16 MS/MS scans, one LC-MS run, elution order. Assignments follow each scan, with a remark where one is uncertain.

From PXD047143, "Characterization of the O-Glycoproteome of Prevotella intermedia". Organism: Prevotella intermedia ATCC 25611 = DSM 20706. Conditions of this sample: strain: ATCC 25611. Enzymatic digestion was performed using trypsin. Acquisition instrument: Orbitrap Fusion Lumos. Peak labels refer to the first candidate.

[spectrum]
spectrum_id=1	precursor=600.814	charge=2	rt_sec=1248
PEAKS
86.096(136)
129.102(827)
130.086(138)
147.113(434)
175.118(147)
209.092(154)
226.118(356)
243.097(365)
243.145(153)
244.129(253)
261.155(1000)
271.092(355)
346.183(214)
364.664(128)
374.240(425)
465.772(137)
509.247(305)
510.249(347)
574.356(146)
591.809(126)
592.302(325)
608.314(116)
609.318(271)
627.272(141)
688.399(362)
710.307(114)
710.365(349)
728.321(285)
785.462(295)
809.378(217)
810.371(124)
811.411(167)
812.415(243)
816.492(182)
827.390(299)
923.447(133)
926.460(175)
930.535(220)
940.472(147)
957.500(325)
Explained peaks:
- immonium L/I, 86.096
- y1-H2O, 129.102
- y1-NH3, 130.086
- y1, 147.113
- a2, 243.097
- y2-H2O, 243.145
- y2-NH3, 244.129
- y2, 261.155
- b2, 271.092
- b6^2+, 364.664
- y3, 374.240
- y8^2+, 465.772
- y5, 574.356
- prec-H2O^2+, 591.809
- prec-NH3^2+, 592.302
- b5, 627.272
- y6, 688.399
- b6-H2O, 710.307
- b6, 728.321
- b7-H2O, 809.378
- y7, 816.492
- b7, 827.390
- b8-NH3, 923.447
- y8, 930.535
- b8, 940.472
Best hit: [Delta:H(2)C(2)]-DENKNTVINK, strong

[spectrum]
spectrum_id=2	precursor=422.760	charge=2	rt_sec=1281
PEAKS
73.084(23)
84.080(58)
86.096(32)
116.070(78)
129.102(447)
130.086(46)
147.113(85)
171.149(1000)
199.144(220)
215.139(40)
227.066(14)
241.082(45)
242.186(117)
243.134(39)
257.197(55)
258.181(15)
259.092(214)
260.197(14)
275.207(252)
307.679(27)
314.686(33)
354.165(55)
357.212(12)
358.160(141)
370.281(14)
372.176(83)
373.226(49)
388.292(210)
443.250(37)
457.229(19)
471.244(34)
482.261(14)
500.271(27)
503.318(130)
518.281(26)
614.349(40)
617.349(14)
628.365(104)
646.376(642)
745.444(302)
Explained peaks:
- immonium K-NH3, 84.080
- immonium L/I, 86.096
- y1-H2O, 129.102
- y1-NH3, 130.086
- y1, 147.113
- a2, 171.149
- b2, 199.144
- int VE[Methyl]-CO, 215.139
- int E[Methyl]D-H2O, 241.082
- int IK, 242.186
- int VE[Methyl], 243.134
- y2-H2O, 257.197
- y2-NH3, 258.181
- int E[Methyl]D, 259.092
- y2, 275.207
- y5-H2O^2+, 314.686
- int E[Methyl]DI-H2O, 354.165
- int DIK, 357.212
- int VE[Methyl]D, 358.160
- y3-H2O, 370.281
- int E[Methyl]DI, 372.176
- y6^2+, 373.226
- y3, 388.292
- b4, 457.229
- int VE[Methyl]DI, 471.244
- int E[Methyl]DIK, 500.271
- y4, 503.318
- y5-H2O, 628.365
- y5, 646.376
- y6, 745.444
Best hit: VVE[Methyl]DIKK, strong

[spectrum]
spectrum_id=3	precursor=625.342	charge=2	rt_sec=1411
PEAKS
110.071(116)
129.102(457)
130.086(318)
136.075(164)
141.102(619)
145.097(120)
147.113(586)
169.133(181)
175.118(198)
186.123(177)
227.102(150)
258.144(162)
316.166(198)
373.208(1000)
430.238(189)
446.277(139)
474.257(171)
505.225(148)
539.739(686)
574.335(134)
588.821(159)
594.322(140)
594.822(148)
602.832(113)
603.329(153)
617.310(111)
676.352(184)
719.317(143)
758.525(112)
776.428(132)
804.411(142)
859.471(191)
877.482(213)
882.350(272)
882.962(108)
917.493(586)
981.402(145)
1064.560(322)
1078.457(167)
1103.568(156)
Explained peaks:
- y1-H2O, 129.102
- y1-NH3, 130.086
- y1, 147.113
- int PE, 227.102
- y2-H2O, 258.144
- b2-NH3, 316.166
- y3, 373.208
- b7-H2O^2+, 430.238
- b3, 446.277
- y4, 474.257
- b4, 574.335
- y6, 676.352
- b6, 776.428
- y7, 804.411
- b7-H2O, 859.471
- b7, 877.482
- y8, 917.493
- y9, 1064.560
- b9, 1103.568
Best hit: K[Carbamidomethyl]FLQTTTPEK, moderate; or [Carbamidomethyl]-KFLQTTTPEK, very weak

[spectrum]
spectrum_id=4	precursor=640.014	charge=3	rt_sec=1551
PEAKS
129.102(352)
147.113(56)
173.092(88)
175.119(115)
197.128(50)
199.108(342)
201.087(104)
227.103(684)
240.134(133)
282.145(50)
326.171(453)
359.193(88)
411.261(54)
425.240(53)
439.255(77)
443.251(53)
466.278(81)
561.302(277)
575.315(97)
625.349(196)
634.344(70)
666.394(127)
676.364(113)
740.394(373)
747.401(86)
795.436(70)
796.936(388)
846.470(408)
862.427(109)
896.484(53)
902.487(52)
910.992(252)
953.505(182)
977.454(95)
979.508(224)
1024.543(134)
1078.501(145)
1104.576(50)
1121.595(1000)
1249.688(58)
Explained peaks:
- y1, 175.119
- a2, 199.108
- b2, 227.103
- b3, 326.171
- int TEK, 359.193
- a4, 411.261
- b4, 439.255
- int EVIT, 443.251
- y3, 466.278
- y10^2+, 561.302
- y11^2+, 625.349
- prec-NH3^3+, 634.344
- y5, 666.394
- y13^2+, 740.394
- y6, 795.436
- y14^2+, 796.936
- y15^2+, 846.470
- y7, 896.484
- y16-NH3^2+, 902.487
- y16^2+, 910.992
- y8, 953.505
- y9, 1024.543
- y10-NH3, 1104.576
- y10, 1121.595
- y11, 1249.688
Best hit: PEVITEKPAGTETVYKR, very strong

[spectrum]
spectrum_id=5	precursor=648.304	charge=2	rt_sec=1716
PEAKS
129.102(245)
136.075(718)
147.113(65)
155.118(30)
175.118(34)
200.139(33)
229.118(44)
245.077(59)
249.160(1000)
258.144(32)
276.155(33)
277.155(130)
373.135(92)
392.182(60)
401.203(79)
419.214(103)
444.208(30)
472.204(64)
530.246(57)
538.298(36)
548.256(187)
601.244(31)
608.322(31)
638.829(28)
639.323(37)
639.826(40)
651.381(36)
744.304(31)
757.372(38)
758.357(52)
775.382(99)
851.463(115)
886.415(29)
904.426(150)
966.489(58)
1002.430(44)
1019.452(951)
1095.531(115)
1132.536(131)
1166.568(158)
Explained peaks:
- y1-H2O, 129.102
- immonium Y, 136.075
- y1, 147.113
- int ID, 229.118
- int DE, 245.077
- a2, 249.160
- y2-H2O, 258.144
- y2, 276.155
- b2, 277.155
- int DEQ, 373.135
- b3, 392.182
- y3-H2O, 401.203
- y3, 419.214
- y7-NH3^2+, 444.208
- int DEQV, 472.204
- y4-H2O, 530.246
- y4, 548.256
- y6-H2O, 757.372
- y6-NH3, 758.357
- y6, 775.382
- y7-H2O, 886.415
- y7, 904.426
- y8, 1019.452
- y9, 1132.536
Best hit: YIDEQVEE[Methyl]EK, strong

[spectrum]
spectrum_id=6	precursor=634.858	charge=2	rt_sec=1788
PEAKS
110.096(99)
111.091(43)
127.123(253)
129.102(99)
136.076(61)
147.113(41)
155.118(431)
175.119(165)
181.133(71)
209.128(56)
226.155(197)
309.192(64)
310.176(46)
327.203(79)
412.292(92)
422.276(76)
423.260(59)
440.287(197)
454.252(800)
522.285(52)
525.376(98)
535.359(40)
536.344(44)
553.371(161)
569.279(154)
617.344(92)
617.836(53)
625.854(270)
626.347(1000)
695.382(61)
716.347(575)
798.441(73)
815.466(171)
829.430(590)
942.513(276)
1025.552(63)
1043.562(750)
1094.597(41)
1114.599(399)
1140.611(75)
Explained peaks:
- a1, 127.123
- b1, 155.118
- y1, 175.119
- b2-NH3, 209.128
- b2, 226.155
- b3-H2O, 309.192
- b3-NH3, 310.176
- b3, 327.203
- a4, 412.292
- b4-H2O, 422.276
- b4-NH3, 423.260
- b4, 440.287
- y4, 454.252
- y9^2+, 522.285
- a5, 525.376
- b5-H2O, 535.359
- b5-NH3, 536.344
- b5, 553.371
- y5, 569.279
- prec-H2O^2+, 625.854
- prec-NH3^2+, 626.347
- y6, 716.347
- b7-NH3, 798.441
- b7, 815.466
- y7, 829.430
- y8, 942.513
- y9-H2O, 1025.552
- y9, 1043.562
- b10, 1094.597
- y10, 1114.599
Best hit: [Delta:H(2)C(2)]-KATLIFDHAAR, strong

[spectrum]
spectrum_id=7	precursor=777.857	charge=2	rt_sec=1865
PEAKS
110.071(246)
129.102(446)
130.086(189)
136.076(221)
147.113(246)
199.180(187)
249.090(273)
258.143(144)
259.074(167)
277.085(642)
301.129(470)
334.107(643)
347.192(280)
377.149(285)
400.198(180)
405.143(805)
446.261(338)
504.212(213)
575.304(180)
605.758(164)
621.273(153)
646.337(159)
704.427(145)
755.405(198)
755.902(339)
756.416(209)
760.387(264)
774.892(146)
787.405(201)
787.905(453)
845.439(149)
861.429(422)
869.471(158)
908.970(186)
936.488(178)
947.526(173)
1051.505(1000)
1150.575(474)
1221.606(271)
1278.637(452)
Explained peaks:
- y1-H2O, 129.102
- y1-NH3, 130.086
- y1, 147.113
- a2, 249.090
- y2-H2O, 258.143
- b2-H2O, 259.074
- b2, 277.085
- b3, 334.107
- y3, 347.192
- a4, 377.149
- b4, 405.143
- y4, 446.261
- b5, 504.212
- y5, 575.304
- y6, 646.337
- y7, 760.387
- y8, 861.429
- y9, 1051.505
- y10, 1150.575
- y11, 1221.606
- y12, 1278.637
Best hit: M[Oxidation]EGAVW[Trp->Kynurenin]TNAEVAEK, strong

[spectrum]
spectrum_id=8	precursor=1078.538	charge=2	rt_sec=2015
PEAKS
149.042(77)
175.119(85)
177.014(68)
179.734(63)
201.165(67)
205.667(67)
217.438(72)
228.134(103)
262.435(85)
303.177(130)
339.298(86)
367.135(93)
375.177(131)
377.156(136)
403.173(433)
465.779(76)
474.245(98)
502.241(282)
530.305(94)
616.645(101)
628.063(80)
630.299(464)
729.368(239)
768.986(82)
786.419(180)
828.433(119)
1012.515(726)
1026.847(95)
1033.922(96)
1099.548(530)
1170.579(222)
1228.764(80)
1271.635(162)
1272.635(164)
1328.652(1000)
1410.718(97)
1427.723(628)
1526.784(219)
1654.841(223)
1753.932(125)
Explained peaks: no assignments
Best hit: unknown

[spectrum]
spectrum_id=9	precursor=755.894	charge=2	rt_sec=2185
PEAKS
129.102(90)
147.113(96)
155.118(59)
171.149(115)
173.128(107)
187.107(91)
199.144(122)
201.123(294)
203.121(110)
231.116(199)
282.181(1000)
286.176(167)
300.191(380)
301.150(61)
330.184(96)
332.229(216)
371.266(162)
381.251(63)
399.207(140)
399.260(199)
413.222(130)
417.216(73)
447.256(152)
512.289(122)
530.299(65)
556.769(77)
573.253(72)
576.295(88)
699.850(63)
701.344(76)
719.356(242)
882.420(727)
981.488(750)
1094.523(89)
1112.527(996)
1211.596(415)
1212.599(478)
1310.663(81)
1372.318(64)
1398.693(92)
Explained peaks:
- y1-H2O, 129.102
- y1, 147.113
- int VV-CO, 171.149
- a2, 173.128
- int SV, 187.107
- int VV, 199.144
- b2, 201.123
- int VM-CO, 203.121
- int VM, 231.116
- b3-H2O, 282.181
- int SVV, 286.176
- b3, 300.191
- int DGK, 301.150
- int VVM, 330.184
- y3, 332.229
- a4, 371.266
- b4-H2O, 381.251
- b4, 399.260
- int SVVM, 417.216
- y4, 447.256
- b5-H2O, 512.289
- b5, 530.299
- y9^2+, 556.769
- y5, 576.295
- y6-H2O, 701.344
- y6, 719.356
- y7, 882.420
- y8, 981.488
- y9-H2O, 1094.523
- y9, 1112.527
- y10, 1211.596
- y10 M+1, 1212.599
- y11, 1310.663
Best hit: LSVVMVYE[Methyl]EDGKK, strong; or LSVVMVYEE[Methyl]DGKK, very weak

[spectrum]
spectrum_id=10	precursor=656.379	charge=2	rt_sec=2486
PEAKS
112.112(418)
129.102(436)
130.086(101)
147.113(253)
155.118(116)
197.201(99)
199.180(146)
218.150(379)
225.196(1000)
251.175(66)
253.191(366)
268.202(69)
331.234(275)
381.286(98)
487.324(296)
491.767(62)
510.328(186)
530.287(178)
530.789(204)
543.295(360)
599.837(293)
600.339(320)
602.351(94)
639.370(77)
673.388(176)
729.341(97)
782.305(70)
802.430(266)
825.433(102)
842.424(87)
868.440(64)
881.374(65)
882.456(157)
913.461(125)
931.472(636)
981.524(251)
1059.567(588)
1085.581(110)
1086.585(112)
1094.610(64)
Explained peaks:
- a1, 112.112
- y1-H2O, 129.102
- y1-NH3, 130.086
- y1, 147.113
- y2, 218.150
- a2, 225.196
- b2, 253.191
- y3, 331.234
- b3, 381.286
- y5, 487.324
- b4, 510.328
- y10^2+, 530.287
- y10^2+ M+1, 530.789
- y6, 602.351
- b5, 639.370
- y7, 673.388
- y8, 802.430
- b7, 825.433
- b8, 882.456
- y9-H2O, 913.461
- y9, 931.472
- b9, 981.524
- y10, 1059.567
- b10, 1094.610
Best hit: [Delta:H(2)C(2)]-ILKEEADGVLAK, weak

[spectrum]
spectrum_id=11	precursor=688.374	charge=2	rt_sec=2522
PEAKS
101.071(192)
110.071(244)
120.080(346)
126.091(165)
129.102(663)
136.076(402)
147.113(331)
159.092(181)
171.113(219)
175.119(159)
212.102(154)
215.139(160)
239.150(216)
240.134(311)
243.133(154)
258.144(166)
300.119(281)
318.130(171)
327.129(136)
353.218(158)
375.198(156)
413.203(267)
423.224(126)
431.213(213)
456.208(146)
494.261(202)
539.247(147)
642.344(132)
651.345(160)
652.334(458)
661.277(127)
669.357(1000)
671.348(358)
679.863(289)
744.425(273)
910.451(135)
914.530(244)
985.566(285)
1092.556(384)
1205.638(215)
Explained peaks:
- immonium F, 120.080
- y1-H2O, 129.102
- y1, 147.113
- b1, 171.113
- y2-H2O, 258.144
- y3, 423.224
- y4, 494.261
- prec-NH3^2+, 679.863
- y9, 1092.556
- y10, 1205.638
Best hit: [Acetyl]-KIENELLAFEK, moderate; or K[Acetyl]IENELLAFEK, very weak

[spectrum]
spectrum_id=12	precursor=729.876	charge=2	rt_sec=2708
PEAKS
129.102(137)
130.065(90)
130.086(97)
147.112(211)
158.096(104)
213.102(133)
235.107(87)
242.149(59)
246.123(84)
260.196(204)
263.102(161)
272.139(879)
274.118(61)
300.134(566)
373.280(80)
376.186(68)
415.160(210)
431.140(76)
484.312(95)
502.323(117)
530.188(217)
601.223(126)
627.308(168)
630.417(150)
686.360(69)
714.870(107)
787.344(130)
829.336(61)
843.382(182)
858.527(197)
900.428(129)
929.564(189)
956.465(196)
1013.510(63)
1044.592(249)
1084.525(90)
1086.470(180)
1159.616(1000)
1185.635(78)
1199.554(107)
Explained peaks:
- y1-H2O, 129.102
- y1-NH3, 130.086
- y1, 147.112
- y2, 260.196
- a2, 272.139
- b2, 300.134
- y3, 373.280
- b3, 415.160
- int DDAE, 431.140
- y4-H2O, 484.312
- y4, 502.323
- b4, 530.188
- b5, 601.223
- y5, 630.417
- b7, 829.336
- y7, 858.527
- y8, 929.564
- y9, 1044.592
- b9, 1086.470
- y10, 1159.616
- b10, 1199.554
Best hit: [Delta:H(2)C(2)]-SWDDAEVKEILK, weak

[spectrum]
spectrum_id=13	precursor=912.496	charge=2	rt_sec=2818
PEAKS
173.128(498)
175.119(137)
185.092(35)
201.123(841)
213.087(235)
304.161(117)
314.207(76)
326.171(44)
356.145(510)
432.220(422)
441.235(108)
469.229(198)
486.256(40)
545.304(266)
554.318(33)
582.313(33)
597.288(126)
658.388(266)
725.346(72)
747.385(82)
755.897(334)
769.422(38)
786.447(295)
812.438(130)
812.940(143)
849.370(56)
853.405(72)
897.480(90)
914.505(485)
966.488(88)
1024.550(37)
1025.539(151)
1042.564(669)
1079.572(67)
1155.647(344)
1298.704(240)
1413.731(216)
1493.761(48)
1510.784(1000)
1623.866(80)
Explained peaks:
- a2, 173.128
- y1, 175.119
- int PD-CO, 185.092
- b2, 201.123
- int PD, 213.087
- y2, 304.161
- b3, 314.207
- int LPD, 326.171
- int PDE[Methyl], 356.145
- y3, 432.220
- int LPDE[Methyl], 469.229
- y4, 545.304
- int PDE[Methyl]LQ, 597.288
- y5, 658.388
- int PDE[Methyl]LQQ, 725.346
- y12-NH3^2+, 747.385
- y12^2+, 755.897
- y6-NH3, 769.422
- y6, 786.447
- y13^2+, 812.438
- y13^2+ M+1, 812.940
- y7-NH3, 897.480
- y7, 914.505
- y8-H2O, 1024.550
- y8-NH3, 1025.539
- y8, 1042.564
- y9, 1155.647
- y10, 1298.704
- y11, 1413.731
- y12-NH3, 1493.761
- y12, 1510.784
- y13, 1623.866
Best hit: TVLPDE[Methyl]LQQQLIQER, strong

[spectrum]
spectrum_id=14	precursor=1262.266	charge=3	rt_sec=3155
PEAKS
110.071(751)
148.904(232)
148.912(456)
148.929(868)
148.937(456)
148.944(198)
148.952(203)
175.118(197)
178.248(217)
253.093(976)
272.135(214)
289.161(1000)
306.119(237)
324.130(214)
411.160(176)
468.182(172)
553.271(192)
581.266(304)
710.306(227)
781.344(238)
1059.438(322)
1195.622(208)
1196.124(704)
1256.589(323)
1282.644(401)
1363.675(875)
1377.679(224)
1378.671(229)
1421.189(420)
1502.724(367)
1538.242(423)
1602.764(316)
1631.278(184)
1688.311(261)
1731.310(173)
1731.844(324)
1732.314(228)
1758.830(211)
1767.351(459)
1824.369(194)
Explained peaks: no assignments
Best hit: unassigned

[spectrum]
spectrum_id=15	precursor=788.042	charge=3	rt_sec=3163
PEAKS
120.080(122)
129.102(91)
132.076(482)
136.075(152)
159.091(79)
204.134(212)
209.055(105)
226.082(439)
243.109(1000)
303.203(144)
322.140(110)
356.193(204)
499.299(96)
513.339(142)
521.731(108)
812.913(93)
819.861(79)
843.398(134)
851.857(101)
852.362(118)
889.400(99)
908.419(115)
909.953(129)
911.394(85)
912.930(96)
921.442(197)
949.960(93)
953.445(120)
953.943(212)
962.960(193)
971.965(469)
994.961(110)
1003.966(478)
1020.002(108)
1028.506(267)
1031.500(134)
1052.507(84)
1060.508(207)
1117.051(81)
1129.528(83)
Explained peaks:
- immonium F, 120.080
- y1-H2O, 129.102
- immonium Y, 136.075
- y2, 204.134
- b2-NH3, 226.082
- b2, 243.109
- y3, 303.203
- int TGY, 322.140
- b3, 356.193
- y5, 513.339
- y15^2+, 843.398
- y17-CH4SO^2+, 921.442
- y17^2+, 953.445
- y17^2+ M+1, 953.943
- y18-CH4SO^2+, 971.965
- y18-H2O^2+, 994.961
- y18^2+, 1003.966
- y19-CH4SO^2+, 1028.506
- y19^2+, 1060.508
Best hit: NQITGYLVDNDGM[Oxidation]INFPIVGK + a potassium ion in place of a proton (+37.956 Da) (site open), weak

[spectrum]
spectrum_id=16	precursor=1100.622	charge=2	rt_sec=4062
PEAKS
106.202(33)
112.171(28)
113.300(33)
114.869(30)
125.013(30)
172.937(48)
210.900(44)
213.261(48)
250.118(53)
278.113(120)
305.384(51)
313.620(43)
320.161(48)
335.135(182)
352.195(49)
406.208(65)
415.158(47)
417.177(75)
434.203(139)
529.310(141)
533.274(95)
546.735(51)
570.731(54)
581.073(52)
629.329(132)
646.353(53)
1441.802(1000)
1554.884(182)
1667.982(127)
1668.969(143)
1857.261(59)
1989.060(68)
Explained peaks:
- a2, 250.118
- b2, 278.113
- int YGV, 320.161
- b3, 335.135
- a4, 406.208
- b4-NH3, 417.177
- b4, 434.203
- y5, 529.310
- b5, 533.274
- b6-NH3, 629.329
- b6, 646.353
- y13, 1441.802
- y14, 1554.884
- y15, 1667.982
Best hit: NYGVVLIPEGLIE[Methyl]FIPSIGR, very weak; or NYGVVLIPE[Methyl]GLIEFIPSIGR, very weak